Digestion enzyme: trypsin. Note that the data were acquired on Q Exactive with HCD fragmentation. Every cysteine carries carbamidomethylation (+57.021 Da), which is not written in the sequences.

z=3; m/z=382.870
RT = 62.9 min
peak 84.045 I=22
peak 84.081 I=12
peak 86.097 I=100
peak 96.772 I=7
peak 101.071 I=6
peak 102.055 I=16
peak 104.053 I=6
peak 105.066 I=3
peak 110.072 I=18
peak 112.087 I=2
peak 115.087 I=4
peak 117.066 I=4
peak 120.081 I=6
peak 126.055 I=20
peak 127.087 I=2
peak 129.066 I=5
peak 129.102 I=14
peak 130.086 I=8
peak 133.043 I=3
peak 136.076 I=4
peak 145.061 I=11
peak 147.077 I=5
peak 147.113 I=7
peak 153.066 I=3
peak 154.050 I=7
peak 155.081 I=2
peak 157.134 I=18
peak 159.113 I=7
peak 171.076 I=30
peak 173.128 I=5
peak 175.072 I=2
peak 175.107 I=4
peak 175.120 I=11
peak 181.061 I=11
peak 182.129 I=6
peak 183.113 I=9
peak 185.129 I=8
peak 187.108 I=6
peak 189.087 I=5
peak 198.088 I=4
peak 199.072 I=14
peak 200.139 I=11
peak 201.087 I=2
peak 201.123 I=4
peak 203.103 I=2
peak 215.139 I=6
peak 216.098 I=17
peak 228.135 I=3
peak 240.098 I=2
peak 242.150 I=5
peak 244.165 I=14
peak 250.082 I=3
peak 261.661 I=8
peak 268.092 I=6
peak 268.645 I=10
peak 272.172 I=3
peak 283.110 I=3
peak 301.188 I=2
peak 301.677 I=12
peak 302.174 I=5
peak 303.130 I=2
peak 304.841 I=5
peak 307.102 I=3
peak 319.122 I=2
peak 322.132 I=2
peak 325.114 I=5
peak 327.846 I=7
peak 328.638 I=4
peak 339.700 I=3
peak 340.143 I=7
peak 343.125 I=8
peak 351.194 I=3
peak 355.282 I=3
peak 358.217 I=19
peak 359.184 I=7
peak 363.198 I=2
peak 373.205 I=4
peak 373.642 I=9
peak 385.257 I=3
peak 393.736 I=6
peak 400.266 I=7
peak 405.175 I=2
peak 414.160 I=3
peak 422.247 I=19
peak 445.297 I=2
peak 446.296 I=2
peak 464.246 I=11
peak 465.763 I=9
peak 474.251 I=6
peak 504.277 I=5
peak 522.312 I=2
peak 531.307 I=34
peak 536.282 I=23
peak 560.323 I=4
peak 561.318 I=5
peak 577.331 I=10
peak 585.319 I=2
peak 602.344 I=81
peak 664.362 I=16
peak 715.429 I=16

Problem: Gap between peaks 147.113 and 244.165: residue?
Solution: The match is proline (P): gap 97.052, residue mass 97.053.

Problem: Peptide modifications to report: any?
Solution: No modification to report.

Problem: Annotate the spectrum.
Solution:
84.045: immonium E-H2O
84.081: immonium K-NH3
86.097: immonium L/I
101.071: GA-CO internal
102.055: a1
104.053: immonium M
112.087: immonium R-NH3
117.066: SG-CO internal
129.066: GA internal
129.102: y1-H2O
130.086: y1-NH3
145.061: SG internal
147.077: SS-CO internal
147.113: y1
157.134: AI-CO internal
175.072: SS internal
185.129: AI internal
189.087: a2
198.088: SGA-H2O internal
199.072: b2-H2O
216.098: SGA internal
242.150: GAI internal
244.165: y2
301.677: y5++
303.130: SSGA internal
343.125: b4-H2O
358.217: y6++
359.184: AMR internal
393.736: y7++
400.266: y3
414.160: b5-H2O
422.247: y8++
465.763: y9++
531.307: y4
585.319: y5-NH3
602.344: y5
715.429: y6

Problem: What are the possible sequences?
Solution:
* ESSGAIAMRPK (confidence 0.99)

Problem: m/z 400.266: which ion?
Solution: The m/z 400.266 peak is y3, meaning the last 3 residues (RPK), charge 1+.

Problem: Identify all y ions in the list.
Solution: y1, y2, y3, y4, y5, y6, y7, y8 and y9.